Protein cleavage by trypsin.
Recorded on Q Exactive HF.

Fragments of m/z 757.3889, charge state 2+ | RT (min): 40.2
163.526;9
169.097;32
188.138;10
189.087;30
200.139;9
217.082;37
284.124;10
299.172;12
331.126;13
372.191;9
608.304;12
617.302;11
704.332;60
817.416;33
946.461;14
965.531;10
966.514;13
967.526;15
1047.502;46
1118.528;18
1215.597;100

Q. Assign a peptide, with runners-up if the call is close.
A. LGQPATELSGGEAQR (highly likely)

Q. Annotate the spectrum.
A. 169.097 internal-PA, 299.172 b(3), 331.126 internal-SGGE, 608.304 y(12)++, 617.302 y(6), 704.332 y(7), 817.416 y(8), 946.461 y(9), 1047.502 y(10), 1118.528 y(11), 1215.597 y(12)

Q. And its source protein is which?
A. UvrABC system protein A (uvrA2, A0A4Y4BAW1, Microbacterium maritypicum), residues 760 to 774.

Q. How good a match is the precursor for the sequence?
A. Calculated m/z 757.3839 implies an error of +6.6 ppm.

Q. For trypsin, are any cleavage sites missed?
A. No.

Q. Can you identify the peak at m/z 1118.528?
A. The peak at m/z 1118.528 is the ion y(11), which here means the last 11 residues (ATELSGGEAQR), charge 1+.